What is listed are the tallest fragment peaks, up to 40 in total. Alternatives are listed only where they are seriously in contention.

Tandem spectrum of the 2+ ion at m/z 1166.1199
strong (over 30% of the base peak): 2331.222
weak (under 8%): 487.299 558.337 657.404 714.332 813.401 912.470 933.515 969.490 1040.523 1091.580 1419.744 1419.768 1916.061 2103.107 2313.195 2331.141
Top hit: VEGEEGLVVGASLSAFEVAGAIAR
Estimated confidence: 0.90
Elemental formula: C102H167N27O35
Calculated mass: 2330.2118 Da
Mass error: +5.8 ppm
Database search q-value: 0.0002
Precursor neutral mass: 2330.225 Da
Peak identities: y5 = 487.299 | y6 = 558.337 | y7 = 657.404 | b7 = 714.332 | b8 = 813.401 | b9 = 912.470 | y9 = 933.515 | b10 = 969.490 | b11 = 1040.523 | y11 = 1091.580 | y15 = 1419.768 | y22 = 2103.107 | prec = 2331.222

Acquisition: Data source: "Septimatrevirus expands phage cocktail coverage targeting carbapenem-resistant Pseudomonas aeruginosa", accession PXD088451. The proteins underwent trypsin digestion. The mass spectrometer was timsTOF HT.